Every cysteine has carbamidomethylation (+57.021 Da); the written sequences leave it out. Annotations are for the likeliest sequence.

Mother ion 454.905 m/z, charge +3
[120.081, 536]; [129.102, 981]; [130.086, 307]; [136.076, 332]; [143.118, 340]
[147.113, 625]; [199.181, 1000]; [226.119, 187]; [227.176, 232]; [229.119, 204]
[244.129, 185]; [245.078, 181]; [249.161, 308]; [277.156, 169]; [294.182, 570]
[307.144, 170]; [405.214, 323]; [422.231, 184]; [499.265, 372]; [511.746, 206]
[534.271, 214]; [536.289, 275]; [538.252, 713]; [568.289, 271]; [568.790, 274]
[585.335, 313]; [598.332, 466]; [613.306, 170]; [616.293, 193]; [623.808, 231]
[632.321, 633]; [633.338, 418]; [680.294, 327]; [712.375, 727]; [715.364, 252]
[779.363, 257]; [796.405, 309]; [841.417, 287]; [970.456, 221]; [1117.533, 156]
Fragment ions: 129.102 = y1-H2O, 712.375 = b6, 538.252 = y4, 632.321 = y10 2+, 147.113 = y1, 294.182 = y2, 120.081 = immonium F, 598.332 = b5, 499.265 = int NRID, 405.214 = y3-H2O, 130.086 = y1-NH3, 623.808 = y10-NH3 2+, 277.156 = y2-NH3
Ranking:
#1 VNRIDNIDEFK (99%)
Modified residues: none | Formula: C59H95N17O20 | Monoisotopic mass: 1361.6939 Da | Cleavages seen: 6 of 10 | From protein: Leucine-rich repeat protein (PBANKA_1012500, A0A509AN43) | Protein's organism: Plasmodium berghei | Measured neutral mass: 1361.693 Da | Order taken from the database: N2-D5, D8-E9

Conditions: The biological source of the sample is Plasmodium berghei ANKA. Sample details: strain: ANKA. Proteolysis: trypsin. The spectra were recorded on Orbitrap Fusion Lumos.